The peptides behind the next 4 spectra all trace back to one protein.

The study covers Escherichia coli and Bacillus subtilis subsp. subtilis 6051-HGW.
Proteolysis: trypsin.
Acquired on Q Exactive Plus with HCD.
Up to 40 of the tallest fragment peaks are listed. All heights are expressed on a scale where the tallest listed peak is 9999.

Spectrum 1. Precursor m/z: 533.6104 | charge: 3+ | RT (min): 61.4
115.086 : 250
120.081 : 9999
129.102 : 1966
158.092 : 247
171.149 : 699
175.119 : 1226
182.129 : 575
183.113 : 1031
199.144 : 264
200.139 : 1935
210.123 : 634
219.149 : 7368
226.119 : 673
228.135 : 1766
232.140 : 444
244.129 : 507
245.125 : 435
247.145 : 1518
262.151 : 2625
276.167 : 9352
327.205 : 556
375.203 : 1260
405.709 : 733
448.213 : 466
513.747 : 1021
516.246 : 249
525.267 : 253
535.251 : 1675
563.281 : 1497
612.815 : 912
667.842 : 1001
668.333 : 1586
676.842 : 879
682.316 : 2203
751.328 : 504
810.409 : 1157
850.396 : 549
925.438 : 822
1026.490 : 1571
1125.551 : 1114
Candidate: FVQVVTDKFSGDTR
Estimated confidence: 99%
Marked peaks: 120.081 is imm(F) | 158.092 is y1-NH3 | 171.149 is internal VV-CO | 175.119 is y1 | 199.144 is internal VV | 200.139 is internal VQ-CO | 219.149 is a2 | 228.135 is internal VQ | 244.129 is internal DK | 247.145 is b2 | 276.167 is y2 | 327.205 is internal VQV | 375.203 is b3 | 405.709 is y7++ | 448.213 is y4 | 513.747 is y9++ | 535.251 is y5 | 563.281 is y10++ | 612.815 is y11++ | 667.842 is y12-H2O++ | 668.333 is y12-NH3++ | 676.842 is y12++ | 682.316 is y6 | 810.409 is y7 | 925.438 is y8 | 1026.490 is y9 | 1125.551 is y10

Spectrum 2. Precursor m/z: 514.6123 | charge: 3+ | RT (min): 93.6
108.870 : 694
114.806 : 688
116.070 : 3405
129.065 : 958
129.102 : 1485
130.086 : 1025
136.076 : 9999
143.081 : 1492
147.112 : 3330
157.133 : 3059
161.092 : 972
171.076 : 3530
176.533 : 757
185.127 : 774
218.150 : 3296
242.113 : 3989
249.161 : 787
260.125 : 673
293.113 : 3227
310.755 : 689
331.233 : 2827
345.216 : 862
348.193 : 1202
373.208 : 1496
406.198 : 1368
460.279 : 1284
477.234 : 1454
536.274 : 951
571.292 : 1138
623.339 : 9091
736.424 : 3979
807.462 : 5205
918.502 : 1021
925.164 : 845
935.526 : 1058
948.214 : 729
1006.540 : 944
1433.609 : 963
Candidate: STALYAQAIYELAK
Estimated confidence: 99%
Marked peaks: 129.102 is y1-H2O | 130.086 is y1-NH3 | 136.076 is imm(Y) | 147.112 is y1 | 157.133 is internal AL-CO | 161.092 is a2 | 171.076 is b2-H2O | 185.127 is internal AL | 218.150 is y2 | 242.113 is b3-H2O | 260.125 is b3 | 293.113 is internal YE | 331.233 is y3 | 345.216 is a4 | 348.193 is internal ALY | 373.208 is b4 | 406.198 is internal IYE | 460.279 is y4 | 477.234 is internal AIYE | 536.274 is b5 | 623.339 is y5 | 736.424 is y6 | 807.462 is y7 | 918.502 is y8-NH3 | 935.526 is y8

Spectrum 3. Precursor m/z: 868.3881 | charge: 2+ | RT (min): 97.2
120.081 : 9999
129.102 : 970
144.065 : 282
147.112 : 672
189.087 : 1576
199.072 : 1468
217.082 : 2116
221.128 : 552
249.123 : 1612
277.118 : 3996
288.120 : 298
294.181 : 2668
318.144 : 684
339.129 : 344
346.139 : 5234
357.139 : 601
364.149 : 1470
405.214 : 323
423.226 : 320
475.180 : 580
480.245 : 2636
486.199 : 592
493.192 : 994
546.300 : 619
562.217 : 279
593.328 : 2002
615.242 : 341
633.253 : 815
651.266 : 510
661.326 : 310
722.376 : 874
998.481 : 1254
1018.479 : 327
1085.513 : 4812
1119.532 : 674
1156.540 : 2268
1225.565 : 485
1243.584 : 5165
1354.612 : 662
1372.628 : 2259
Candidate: DTFESASEFELGEFK
Estimated confidence: 99%
Marked peaks: 120.081 is imm(F) | 129.102 is y1-H2O | 147.112 is y1 | 189.087 is a2 | 199.072 is b2-H2O | 217.082 is b2 | 221.128 is internal TF-CO | 249.123 is internal TF | 277.118 is internal FE | 294.181 is y2 | 346.139 is b3-H2O | 364.149 is b3 | 405.214 is y3-H2O | 423.226 is y3 | 475.180 is b4-H2O | 480.245 is y4 | 493.192 is b4 | 562.217 is b5-H2O | 593.328 is y5 | 633.253 is b6-H2O | 651.266 is b6 | 722.376 is y6 | 998.481 is y8 | 1085.513 is y9 | 1156.540 is y10 | 1225.565 is y11-H2O | 1243.584 is y11 | 1354.612 is y12-H2O | 1372.628 is y12
Another precursor seems to contribute: ATDLQSIQDEISALTDEIDGISNR, 3+, precursor 868.76. Ions: 288.120 is b3 | 546.300 is y5 | 661.326 is y6 | 1018.479 is y9 | 1119.532 is y10

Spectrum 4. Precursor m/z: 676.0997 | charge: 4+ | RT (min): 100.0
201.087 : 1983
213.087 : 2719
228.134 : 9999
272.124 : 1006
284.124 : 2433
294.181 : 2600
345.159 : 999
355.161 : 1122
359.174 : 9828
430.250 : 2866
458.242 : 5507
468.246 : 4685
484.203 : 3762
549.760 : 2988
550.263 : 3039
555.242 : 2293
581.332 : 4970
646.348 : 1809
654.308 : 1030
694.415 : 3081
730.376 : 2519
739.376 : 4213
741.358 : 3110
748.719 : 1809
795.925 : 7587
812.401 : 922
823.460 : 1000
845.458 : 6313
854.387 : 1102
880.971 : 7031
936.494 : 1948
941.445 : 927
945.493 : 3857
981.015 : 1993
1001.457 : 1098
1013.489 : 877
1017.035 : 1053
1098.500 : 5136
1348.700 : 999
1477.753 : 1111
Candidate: LNMVPDAAEAVIEGPKNEEILSSFK
Estimated confidence: 99%
Marked peaks: 201.087 is internal AE | 213.087 is internal PD | 228.134 is b2 | 272.124 is internal AAE | 284.124 is internal PDA | 294.181 is y2 | 345.159 is internal NMV | 355.161 is internal PDAA | 359.174 is b3 | 430.250 is a4 | 458.242 is b4 | 468.246 is y4 | 484.203 is internal PDAAE | 555.242 is internal PDAAEA | 581.332 is y5 | 646.348 is y11++ | 694.415 is y6 | 730.376 is y13-H2O++ | 739.376 is y13++ | 741.358 is b7 | 748.719 is y21+++ | 795.925 is y14++ | 812.401 is b8 | 823.460 is y7 | 845.458 is y15++ | 880.971 is y16++ | 936.494 is y17-H2O++ | 941.445 is b9 | 945.493 is y17++ | 981.015 is y18++ | 1348.700 is y12 | 1477.753 is y13

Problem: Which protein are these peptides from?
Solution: Putative dipeptidase YtjP (ytjP, O34944, Bacillus subtilis).

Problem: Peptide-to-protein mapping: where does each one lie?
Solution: LNMVPDAAEAVIEGPKNEEILSSFK (215-239), FVQVVTDKFSGDTR (298-311), DTFESASEFELGEFK (361-375), STALYAQAIYELAK (450-463).

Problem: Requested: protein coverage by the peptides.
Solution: They cover 68 of 463 residues (15%).